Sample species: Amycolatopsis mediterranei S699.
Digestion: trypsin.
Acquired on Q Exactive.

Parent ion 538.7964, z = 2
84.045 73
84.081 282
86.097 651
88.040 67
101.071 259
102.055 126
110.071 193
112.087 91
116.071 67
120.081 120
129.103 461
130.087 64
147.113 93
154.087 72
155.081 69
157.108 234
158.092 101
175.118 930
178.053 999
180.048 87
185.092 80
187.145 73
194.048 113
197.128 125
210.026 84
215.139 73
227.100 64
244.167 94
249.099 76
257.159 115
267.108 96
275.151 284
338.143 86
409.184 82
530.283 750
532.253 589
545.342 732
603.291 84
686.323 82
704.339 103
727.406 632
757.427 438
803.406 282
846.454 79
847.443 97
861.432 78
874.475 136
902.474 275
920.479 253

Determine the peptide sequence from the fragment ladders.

For the precursor at m/z 538.7964 in charge state 2+, the neutral mass is 1075.578 Da.

From the C-terminus, the y series, with water plus one proton (19.018) as its origin:
y1 175.118: +156.100 = R
y 545.342: +370.224 = a gap, left open
y 757.427: +212.085 = a gap (could be D + P, in either order)
y 920.479: +163.052 = Y
Intact peptide (MH+) less the final y ion: 156.11 = R

The b ladder begins at 1.007 (a proton) and is read from the N-terminus:
b 532.253: +531.246 = a gap, left open
b 603.291: +71.038 = A
b 704.339: +101.048 = T
b 803.406: +99.067 = V
b 902.474: +99.068 = V
Last b -> MH+ - H2O (whole peptide): 156.10 = R

Reading, N- to C-terminus: RY[gap 212.085]ATVVR (unresolved stretches are given as masses).

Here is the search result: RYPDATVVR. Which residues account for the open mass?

The gap of 212.085 is PD, calculated 212.080.
Whole peptide: calculated 1075.577 Da, measured 1075.578.

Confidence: secure
Peak annotations:
88.040 → Imm-D
112.087 → Imm-R-17
157.108 → y1-18
158.092 → y1-17
175.118 → y1
257.159 → y2-17
530.283 → parent-17^2
532.253 → b4
545.342 → y5
603.291 → b5
686.323 → b6-18
704.339 → b6
757.427 → y7
803.406 → b7
874.475 → a8
902.474 → b8
920.479 → y8